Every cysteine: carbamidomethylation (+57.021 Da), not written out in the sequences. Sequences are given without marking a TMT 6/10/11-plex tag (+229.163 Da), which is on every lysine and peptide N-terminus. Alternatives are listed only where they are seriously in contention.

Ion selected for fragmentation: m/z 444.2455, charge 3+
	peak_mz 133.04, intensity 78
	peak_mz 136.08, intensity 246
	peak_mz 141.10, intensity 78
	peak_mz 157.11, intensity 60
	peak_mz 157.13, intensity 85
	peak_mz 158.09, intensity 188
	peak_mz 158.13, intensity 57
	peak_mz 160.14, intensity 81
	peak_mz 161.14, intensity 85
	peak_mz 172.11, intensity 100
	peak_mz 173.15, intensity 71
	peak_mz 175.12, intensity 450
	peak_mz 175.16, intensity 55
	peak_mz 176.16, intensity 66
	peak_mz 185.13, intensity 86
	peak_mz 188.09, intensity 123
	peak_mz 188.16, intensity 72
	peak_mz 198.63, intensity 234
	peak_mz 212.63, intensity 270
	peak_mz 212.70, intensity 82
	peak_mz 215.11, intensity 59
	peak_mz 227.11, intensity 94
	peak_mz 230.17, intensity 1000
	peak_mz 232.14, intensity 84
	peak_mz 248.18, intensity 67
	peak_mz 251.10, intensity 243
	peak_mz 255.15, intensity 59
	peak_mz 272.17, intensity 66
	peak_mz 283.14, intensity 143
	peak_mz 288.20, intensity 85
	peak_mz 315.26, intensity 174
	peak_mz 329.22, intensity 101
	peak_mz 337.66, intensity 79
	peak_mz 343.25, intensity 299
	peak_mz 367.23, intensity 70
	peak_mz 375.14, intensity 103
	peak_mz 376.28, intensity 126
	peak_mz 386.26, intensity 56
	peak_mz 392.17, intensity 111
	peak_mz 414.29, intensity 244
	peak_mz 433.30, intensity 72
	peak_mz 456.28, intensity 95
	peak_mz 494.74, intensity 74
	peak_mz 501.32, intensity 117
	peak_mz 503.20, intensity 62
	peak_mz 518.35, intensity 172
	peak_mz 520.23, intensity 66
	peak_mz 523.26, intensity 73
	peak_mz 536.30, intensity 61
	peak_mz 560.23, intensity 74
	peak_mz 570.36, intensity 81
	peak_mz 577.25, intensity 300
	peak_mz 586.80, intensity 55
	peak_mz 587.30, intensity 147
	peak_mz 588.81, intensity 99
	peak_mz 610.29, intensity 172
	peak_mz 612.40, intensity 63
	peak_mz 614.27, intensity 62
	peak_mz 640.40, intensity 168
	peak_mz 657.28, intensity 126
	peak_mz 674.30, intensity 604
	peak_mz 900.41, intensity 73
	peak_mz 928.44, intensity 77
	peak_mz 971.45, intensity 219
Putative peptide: IASRPGQCGR, near certain
Molecular formula: C51[13C]4H96N19[15N]O16S | Error: +0.6 ppm | Intensity explained: 57% | Protein: Small ribosomal subunit protein eS8 (Rps8, P62242) | Residues: 175-184 | Observed mass: 1329.715 Da | Specificity: one end was not made by the enzyme | Order not fixed by the main ion series: none
Explained peaks:
| m/z | ion |
|---|---|
| 175.12 | y1 |
| 232.14 | y2 |
| 392.17 | y3 |
| 520.23 | y4 |
| 577.25 | y5 |
| 674.30 | y6 |
| 337.66 | y6(2+) |
| 494.74 | y9(2+) |
| 343.25 | b1 |
| 414.29 | b2 |
| 501.32 | b3 |
| 329.22 | b4(2+) |
| 157.11 | y1-18 |
| 158.09 | y1-17 |
| 215.11 | y2-17 |
| 375.14 | y3-17 |
| 503.20 | y4-17 |
| 560.23 | y5-17 |
| 657.28 | y6-17 |
| 900.41 | y8-17 |
| 971.45 | y9-17 |
| 640.40 | b4-17 |
| 315.26 | a1 |
| 283.14 | PGQ internal |
| 133.04 | imm. C(cam) |
| 230.17 | intact tag |

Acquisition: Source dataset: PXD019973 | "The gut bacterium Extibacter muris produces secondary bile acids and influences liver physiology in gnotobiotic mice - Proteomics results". Derived from Mus musculus. Sample details: material: liver. The protease here was trypsin. Tandem mass spectra were obtained on Q Exactive HF.